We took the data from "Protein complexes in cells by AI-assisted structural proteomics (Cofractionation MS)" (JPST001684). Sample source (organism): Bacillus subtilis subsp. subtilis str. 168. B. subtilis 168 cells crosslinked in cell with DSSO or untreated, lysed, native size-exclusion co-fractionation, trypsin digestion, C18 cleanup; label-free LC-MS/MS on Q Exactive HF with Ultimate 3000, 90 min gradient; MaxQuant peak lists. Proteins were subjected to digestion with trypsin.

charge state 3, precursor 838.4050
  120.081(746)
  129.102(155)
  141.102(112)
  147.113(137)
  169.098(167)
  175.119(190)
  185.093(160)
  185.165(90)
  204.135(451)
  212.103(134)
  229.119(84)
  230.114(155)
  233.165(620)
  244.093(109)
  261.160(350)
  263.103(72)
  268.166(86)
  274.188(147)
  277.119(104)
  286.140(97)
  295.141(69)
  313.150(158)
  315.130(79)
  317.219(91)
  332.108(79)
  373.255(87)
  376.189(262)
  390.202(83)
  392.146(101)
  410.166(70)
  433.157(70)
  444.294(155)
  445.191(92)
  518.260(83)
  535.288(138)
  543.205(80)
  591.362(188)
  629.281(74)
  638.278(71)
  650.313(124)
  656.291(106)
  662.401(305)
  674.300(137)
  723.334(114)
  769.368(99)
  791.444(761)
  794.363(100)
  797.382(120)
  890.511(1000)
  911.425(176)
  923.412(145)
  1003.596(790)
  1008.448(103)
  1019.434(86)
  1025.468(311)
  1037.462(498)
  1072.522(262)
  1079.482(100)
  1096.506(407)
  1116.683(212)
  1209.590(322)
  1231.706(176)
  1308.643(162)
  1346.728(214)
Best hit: FLDFEAAENPAVIANNFDW(diox)IGK
P(correct): 0.90
Modified residues: dioxidation on W19
Chemical formula: C116H165N27O36
Monoisotopic mass: 2512.1911 Da
Precursor error: +0.8 ppm
Explained intensity: 50%
Bond coverage: 15 of 21
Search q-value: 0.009
Protein match: Tyrosine--tRNA ligase 1 (tyrS1, P22326)
Position in protein: 109-130
Taxon: Bacillus subtilis
Measured neutral mass: 2512.193 Da
Stretches of unproven order: F1-L2, F4-A6, A7-E8, P10-V12
Marked peaks:
  120.081(746) Imm-F
  129.102(155) y1-H2O
  141.102(112) int(PA-CO)
  147.113(137) y1
  169.098(167) int(PA)
  175.119(190) ?
  185.093(160) ?
  185.165(90) ?
  204.135(451) y2
  212.103(134) int(NP)
  229.119(84) int(LD)
  230.114(155) ?
  233.165(620) a2
  244.093(109) int(EN)
  261.160(350) b2
  263.103(72) int(DF)
  268.166(86) int(PAV)
  274.188(147) ?
  277.119(104) int(FE)
  286.140(97) ?
  295.141(69) ?
  313.150(158) ?
  315.130(79) int(AEN)
  317.219(91) y3
  332.108(79) ?
  373.255(87) ?
  376.189(262) b3
  390.202(83) ?
  392.146(101) int(DFE)
  410.166(70) ?
  433.157(70) ?
  444.294(155) ?
  445.191(92) ?
  518.260(83) y4-NH3
  535.288(138) y4
  543.205(80) ?
  591.362(188) ?
  629.281(74) ?
  638.278(71) ?
  650.313(124) y5
  656.291(106) ?
  662.401(305) ?
  674.300(137) ?
  723.334(114) b6
  769.368(99) ?
  791.444(761) ?
  794.363(100) ?
  797.382(120) y6
  890.511(1000) ?
  911.425(176) y7
  923.412(145) b8
  1003.596(790) ?
  1008.448(103) y8-NH3
  1019.434(86) ?
  1025.468(311) y8
  1037.462(498) b9
  1072.522(262) ?
  1079.482(100) y9-NH3
  1096.506(407) y9
  1116.683(212) ?
  1209.590(322) y10
  1231.706(176) ?
  1308.643(162) ?
  1346.728(214) ?